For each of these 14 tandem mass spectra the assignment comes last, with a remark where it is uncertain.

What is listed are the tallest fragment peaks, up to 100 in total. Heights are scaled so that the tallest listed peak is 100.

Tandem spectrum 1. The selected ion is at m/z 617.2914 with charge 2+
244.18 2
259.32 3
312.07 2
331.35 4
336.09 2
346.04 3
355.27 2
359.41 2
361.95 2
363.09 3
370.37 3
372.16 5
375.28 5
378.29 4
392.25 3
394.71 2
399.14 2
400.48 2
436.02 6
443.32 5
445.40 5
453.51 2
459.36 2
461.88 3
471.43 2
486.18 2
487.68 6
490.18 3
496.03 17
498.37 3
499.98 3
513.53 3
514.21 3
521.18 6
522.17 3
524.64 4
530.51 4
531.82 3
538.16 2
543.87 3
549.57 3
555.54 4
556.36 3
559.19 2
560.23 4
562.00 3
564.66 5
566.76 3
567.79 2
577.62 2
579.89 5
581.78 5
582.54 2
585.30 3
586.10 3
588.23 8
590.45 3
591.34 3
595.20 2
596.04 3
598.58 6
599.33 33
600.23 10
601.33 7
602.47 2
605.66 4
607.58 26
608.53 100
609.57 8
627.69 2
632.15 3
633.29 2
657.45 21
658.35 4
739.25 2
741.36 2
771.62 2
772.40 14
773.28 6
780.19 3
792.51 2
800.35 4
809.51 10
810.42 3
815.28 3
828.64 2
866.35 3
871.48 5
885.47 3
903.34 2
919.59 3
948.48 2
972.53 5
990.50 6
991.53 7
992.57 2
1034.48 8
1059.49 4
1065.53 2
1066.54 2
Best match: QAYVDPNDPSK [leaning, 70%]
Ion assignments: 331.35 y3, 363.09 b3, 445.40 b4-NH3, 608.53 parent-H2O^2+, 657.45 y6, 658.35 y6 isotope, 772.40 y7, 773.28 y7 isotope, 871.48 y8, 885.47 b8-H2O, 903.34 b8, 1034.48 y9

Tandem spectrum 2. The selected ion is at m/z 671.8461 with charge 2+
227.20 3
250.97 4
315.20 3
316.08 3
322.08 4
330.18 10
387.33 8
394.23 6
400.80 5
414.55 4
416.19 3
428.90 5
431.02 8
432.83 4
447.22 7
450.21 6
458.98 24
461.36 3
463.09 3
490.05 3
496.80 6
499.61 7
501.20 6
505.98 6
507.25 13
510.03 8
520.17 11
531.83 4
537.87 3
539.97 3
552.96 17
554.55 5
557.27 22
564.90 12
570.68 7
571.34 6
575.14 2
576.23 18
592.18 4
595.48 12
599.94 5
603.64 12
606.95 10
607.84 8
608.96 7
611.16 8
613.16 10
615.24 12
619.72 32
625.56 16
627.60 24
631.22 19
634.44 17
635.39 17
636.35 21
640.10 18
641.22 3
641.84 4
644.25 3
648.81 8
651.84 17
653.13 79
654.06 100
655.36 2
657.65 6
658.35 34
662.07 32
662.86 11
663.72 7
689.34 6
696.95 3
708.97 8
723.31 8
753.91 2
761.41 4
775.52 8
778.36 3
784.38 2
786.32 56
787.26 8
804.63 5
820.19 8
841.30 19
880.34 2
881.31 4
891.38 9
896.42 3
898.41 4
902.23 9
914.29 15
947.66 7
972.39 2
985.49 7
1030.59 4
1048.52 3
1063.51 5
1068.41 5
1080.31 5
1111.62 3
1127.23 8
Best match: ITDVKPPSNDEK [fairly confident, 95%]
Ion assignments: 330.18 b3, 507.25 y9^2+, 557.27 b5, 564.90 y10^2+, 575.14 y5-NH3, 592.18 y5, 615.24 y11^2+, 636.35 b6-H2O, 654.06 b6, 689.34 y6, 786.32 y7, 787.26 y7 isotope, 896.42 y8-H2O, 914.29 y8

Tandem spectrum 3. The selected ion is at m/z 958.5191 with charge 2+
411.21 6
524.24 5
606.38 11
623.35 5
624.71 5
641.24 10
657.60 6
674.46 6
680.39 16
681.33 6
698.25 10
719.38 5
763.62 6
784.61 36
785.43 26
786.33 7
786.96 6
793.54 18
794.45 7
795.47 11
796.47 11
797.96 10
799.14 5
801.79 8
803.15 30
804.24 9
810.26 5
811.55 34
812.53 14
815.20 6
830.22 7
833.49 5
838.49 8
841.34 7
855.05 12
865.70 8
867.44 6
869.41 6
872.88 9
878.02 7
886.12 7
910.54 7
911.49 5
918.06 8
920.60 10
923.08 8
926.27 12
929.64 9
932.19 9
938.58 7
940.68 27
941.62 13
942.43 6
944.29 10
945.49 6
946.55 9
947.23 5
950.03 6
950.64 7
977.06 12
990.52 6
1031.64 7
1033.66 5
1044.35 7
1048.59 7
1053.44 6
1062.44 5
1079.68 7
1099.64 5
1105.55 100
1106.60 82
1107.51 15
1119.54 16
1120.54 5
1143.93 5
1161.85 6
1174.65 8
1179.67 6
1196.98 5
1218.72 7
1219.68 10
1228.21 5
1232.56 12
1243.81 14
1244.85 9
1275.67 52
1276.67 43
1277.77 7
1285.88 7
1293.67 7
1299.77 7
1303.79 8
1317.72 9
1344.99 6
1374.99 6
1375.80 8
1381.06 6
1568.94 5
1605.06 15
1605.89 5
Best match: SIIDLVGLPNDSELGFVK [fairly confident, 85%]
Ion assignments: 411.21 b4-H2O, 524.24 b5-H2O, 623.35 b6-H2O, 641.24 b6, 674.46 y6-H2O, 680.39 b7-H2O, 681.33 b7-H2O isotope, 698.25 b7, 793.54 b8-H2O, 794.45 b8-H2O isotope, 811.55 b8, 812.53 b8 isotope, 990.52 y9-H2O, 1105.55 y10, 1106.60 y10 isotope, 1119.54 b11-H2O, 1218.72 y11, 1275.67 y12, 1276.67 y12 isotope

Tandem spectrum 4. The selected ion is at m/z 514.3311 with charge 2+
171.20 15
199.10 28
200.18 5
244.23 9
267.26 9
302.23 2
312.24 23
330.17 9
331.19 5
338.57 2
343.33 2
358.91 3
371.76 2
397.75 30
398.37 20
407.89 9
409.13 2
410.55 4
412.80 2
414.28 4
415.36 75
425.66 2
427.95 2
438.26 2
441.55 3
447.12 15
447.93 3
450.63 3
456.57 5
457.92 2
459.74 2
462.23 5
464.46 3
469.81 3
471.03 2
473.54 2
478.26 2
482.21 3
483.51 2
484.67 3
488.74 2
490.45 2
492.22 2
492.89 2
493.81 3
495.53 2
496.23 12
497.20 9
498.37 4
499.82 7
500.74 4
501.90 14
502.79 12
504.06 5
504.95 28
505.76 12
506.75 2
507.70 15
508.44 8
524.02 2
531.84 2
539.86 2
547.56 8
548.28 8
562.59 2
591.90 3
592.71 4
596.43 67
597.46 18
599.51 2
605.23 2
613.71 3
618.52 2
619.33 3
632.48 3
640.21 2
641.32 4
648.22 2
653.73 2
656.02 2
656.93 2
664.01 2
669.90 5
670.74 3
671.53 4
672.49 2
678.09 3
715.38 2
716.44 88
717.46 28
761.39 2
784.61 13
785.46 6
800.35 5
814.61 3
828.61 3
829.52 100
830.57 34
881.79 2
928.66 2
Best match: no reliable match

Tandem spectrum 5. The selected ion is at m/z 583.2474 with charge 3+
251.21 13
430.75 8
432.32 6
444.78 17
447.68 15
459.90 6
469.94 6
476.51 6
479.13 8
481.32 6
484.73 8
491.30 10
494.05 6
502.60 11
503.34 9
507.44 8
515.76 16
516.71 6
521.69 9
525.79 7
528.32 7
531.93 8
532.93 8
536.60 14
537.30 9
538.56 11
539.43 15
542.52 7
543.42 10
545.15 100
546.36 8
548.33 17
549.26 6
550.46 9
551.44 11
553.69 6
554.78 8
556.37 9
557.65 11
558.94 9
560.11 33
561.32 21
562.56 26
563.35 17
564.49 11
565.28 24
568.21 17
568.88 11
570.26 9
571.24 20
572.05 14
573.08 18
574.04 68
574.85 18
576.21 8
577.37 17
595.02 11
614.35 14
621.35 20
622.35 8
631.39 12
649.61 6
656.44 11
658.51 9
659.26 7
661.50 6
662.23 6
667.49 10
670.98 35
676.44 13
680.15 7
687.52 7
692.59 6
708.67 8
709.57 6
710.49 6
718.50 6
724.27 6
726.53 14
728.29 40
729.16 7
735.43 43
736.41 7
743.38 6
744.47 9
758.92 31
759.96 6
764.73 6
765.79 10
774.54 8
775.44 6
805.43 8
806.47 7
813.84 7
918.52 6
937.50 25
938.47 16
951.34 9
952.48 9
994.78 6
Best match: unidentified

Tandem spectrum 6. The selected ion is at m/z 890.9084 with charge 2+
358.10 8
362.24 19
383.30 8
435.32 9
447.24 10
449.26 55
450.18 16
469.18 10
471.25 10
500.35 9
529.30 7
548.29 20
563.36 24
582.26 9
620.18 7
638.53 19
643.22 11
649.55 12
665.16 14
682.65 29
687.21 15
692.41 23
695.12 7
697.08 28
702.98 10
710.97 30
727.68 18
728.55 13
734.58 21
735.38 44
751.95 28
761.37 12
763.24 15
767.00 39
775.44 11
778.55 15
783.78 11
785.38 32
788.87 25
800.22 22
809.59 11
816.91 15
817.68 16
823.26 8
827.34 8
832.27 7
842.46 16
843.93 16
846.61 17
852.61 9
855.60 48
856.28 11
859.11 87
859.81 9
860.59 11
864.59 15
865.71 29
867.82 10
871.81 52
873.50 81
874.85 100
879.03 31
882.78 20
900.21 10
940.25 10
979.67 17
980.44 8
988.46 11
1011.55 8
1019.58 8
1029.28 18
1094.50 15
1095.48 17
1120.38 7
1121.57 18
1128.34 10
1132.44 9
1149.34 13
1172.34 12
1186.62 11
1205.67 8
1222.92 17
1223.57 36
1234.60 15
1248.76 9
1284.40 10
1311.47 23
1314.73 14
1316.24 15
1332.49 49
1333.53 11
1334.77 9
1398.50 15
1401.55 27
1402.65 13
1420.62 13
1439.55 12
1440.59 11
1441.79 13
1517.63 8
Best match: unknown

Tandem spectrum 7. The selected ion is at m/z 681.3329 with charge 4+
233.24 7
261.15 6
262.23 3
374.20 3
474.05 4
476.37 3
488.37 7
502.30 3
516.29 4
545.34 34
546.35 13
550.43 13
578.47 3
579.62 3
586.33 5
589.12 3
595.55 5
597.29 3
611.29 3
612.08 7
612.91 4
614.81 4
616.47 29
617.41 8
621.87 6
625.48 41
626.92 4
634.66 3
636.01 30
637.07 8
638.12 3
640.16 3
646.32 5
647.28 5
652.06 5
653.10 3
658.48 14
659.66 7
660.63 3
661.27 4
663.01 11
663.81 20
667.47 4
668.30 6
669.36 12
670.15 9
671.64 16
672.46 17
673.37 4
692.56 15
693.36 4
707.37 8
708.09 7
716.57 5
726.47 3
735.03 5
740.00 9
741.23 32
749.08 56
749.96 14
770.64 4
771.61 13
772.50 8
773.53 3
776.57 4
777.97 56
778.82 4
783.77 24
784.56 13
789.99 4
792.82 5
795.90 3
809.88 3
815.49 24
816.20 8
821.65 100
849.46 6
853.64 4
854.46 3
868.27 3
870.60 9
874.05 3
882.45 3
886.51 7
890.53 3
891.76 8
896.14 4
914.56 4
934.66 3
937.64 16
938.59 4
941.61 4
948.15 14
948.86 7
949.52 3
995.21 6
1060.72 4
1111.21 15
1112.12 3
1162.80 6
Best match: LFIQTMDPADEHKFDFDPLDVTK [fairly confident, 95%]
Ion assignments: 233.24 a2, 261.15 b2, 374.20 b3, 502.30 b4, 625.48 y16^3+, 663.01 y11^2+, 663.81 y17^3+, 672.46 y6, 673.37 y6 isotope, 707.37 y18^3+, 741.23 y19^3+, 783.77 y20^3+, 795.90 y13^2+, 821.65 y21^3+, 849.46 b7, 870.60 y22^3+, 937.64 y16^2+, 1111.21 y19^2+

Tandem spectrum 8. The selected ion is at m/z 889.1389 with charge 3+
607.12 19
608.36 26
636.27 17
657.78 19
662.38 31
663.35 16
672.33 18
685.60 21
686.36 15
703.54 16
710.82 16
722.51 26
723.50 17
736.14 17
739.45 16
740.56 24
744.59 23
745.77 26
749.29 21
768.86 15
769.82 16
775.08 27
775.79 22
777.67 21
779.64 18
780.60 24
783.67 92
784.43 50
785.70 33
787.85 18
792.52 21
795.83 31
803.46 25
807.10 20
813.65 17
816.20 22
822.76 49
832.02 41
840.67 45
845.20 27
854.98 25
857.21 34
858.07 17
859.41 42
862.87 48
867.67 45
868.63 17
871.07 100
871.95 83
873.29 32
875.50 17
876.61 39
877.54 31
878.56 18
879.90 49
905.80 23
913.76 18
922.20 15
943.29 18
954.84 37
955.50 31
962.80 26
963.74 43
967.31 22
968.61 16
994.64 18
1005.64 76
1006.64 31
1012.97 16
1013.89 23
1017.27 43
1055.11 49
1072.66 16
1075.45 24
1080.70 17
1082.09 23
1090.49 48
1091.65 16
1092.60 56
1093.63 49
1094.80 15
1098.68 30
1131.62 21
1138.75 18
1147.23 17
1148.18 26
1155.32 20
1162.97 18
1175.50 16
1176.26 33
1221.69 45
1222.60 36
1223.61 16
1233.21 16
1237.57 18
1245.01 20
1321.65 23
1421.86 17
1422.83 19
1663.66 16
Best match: unassigned

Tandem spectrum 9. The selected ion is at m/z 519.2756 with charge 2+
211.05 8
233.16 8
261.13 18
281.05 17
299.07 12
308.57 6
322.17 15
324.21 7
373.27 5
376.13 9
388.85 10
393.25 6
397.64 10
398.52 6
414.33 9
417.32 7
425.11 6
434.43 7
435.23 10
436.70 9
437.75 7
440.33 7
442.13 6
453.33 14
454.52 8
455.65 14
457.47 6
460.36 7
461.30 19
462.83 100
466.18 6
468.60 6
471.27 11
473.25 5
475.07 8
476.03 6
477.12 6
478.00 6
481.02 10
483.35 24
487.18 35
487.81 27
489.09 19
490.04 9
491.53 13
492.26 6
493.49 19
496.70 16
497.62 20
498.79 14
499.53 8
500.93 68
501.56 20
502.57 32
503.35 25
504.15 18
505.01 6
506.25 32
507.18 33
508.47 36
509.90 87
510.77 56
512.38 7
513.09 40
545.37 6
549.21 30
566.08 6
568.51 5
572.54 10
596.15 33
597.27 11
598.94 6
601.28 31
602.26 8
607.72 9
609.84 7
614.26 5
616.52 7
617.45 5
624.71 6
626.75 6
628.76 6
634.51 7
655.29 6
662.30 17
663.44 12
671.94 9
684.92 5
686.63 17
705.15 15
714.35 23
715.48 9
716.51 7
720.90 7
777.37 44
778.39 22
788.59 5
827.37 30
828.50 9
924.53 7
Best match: M(+15.99)LDINLFR [tentative, 55%]
Ion assignments: 233.16 a2, 261.13 b2, 322.17 y2, 376.13 b3, 435.23 y3, 489.09 b4, 509.90 parent-H2O^2+, 549.21 y4, 662.30 y5, 777.37 y6, 778.39 y6 isotope

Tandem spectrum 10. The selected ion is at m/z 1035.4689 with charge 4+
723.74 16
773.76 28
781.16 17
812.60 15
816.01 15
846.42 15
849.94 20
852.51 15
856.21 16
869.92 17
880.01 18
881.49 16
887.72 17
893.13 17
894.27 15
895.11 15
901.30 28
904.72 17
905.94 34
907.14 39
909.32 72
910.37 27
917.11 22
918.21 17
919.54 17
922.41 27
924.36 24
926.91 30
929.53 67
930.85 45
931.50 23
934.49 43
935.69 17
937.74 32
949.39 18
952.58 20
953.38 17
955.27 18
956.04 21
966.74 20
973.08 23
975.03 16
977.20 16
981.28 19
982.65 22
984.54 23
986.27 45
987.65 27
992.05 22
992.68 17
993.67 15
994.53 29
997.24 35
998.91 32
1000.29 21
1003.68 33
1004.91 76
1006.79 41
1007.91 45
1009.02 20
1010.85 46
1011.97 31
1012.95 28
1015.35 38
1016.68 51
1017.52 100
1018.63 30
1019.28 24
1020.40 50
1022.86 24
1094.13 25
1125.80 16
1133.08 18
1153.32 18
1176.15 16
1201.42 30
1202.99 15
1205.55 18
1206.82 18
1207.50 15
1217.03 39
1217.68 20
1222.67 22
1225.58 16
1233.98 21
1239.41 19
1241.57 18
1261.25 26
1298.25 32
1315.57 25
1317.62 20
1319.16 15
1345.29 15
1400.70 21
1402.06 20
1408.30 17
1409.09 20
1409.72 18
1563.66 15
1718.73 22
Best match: none found

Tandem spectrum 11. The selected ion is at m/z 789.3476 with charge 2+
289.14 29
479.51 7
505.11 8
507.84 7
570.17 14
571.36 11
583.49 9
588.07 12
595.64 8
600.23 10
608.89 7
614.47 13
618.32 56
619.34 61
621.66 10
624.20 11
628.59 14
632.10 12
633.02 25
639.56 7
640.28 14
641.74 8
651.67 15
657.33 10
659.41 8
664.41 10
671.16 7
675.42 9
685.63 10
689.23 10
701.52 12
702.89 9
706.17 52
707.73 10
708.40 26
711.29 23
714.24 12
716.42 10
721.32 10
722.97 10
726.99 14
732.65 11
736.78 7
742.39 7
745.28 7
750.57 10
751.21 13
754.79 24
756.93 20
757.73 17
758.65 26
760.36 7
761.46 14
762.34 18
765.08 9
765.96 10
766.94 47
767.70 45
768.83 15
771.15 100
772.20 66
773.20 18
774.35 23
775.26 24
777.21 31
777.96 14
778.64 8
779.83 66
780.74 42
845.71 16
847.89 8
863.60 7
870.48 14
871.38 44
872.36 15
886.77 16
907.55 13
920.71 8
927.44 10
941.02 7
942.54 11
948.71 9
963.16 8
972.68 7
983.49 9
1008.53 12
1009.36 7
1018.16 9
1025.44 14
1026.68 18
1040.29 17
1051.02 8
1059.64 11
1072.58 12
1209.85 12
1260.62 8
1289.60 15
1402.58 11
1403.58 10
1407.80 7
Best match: no confident match

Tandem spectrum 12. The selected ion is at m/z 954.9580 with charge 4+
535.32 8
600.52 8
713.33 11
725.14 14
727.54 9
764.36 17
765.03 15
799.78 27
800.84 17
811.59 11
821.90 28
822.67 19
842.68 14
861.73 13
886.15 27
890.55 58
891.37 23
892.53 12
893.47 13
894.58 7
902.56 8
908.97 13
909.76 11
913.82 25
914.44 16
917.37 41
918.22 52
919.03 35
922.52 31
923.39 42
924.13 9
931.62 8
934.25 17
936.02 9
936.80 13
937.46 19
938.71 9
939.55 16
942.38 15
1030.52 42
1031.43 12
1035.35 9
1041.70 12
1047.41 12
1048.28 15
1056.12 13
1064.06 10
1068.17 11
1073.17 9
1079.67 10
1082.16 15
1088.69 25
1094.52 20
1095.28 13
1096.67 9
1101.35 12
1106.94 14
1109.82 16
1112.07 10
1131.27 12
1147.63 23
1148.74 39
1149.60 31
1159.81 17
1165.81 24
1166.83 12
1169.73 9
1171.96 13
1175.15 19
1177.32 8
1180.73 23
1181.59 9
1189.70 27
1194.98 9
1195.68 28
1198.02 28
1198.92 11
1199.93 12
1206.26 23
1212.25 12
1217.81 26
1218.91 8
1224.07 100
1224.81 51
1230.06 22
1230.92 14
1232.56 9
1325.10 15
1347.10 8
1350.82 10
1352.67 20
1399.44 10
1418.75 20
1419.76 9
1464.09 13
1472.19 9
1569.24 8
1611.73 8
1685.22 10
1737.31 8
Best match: no reliable match

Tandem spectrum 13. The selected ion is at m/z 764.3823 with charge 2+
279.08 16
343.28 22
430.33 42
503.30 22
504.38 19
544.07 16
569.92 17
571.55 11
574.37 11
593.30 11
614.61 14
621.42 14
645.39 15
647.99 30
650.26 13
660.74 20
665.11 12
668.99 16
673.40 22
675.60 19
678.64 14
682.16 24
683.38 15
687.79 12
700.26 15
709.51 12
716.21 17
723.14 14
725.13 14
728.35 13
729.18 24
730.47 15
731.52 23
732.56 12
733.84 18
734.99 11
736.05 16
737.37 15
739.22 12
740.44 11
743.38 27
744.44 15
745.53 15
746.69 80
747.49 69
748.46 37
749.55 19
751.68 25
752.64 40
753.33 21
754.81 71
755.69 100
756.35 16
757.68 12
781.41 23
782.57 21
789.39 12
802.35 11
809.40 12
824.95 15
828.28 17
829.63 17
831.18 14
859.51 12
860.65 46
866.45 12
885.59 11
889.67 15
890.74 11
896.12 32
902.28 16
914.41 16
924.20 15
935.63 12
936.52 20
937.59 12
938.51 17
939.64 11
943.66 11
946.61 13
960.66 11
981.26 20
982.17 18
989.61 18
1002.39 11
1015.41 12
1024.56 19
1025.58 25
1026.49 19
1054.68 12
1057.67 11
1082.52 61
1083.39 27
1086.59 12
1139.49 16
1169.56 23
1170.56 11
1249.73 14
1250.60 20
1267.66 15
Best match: LFELSETGFLEDK [tentative, 60%]
Ion assignments: 503.30 b4, 755.69 parent-H2O^2+, 802.35 b7-H2O, 809.40 y7, 859.51 b8-H2O, 938.51 y8, 939.64 y8 isotope, 1024.56 b9, 1025.58 y9, 1026.49 y9 isotope, 1267.66 y11

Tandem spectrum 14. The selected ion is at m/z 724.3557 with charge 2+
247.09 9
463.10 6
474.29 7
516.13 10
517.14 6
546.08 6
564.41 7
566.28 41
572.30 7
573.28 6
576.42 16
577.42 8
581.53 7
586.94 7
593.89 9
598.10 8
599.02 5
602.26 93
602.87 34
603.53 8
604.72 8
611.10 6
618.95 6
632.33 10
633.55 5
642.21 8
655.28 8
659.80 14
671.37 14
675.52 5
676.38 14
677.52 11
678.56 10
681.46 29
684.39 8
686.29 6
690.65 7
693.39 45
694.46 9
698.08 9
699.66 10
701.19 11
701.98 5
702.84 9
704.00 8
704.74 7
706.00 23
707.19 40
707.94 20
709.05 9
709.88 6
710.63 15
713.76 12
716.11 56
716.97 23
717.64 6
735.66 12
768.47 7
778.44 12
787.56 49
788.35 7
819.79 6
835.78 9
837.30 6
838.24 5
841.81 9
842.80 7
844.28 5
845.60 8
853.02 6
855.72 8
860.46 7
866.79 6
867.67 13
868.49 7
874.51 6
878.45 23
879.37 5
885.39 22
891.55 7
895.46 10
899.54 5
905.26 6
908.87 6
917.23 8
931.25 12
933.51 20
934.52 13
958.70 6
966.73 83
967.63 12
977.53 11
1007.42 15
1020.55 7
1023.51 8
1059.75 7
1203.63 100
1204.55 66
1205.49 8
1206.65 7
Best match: not identified

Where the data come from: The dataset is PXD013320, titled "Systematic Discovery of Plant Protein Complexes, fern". Sample source (organism): Ceratopteris richardii. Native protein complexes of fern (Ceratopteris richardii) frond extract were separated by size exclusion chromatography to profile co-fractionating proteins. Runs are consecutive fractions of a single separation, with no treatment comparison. The peptides come from proteins digested with trypsin. These spectra were measured on Orbitrap Fusion. Fragment tolerance: 0.5 m/z.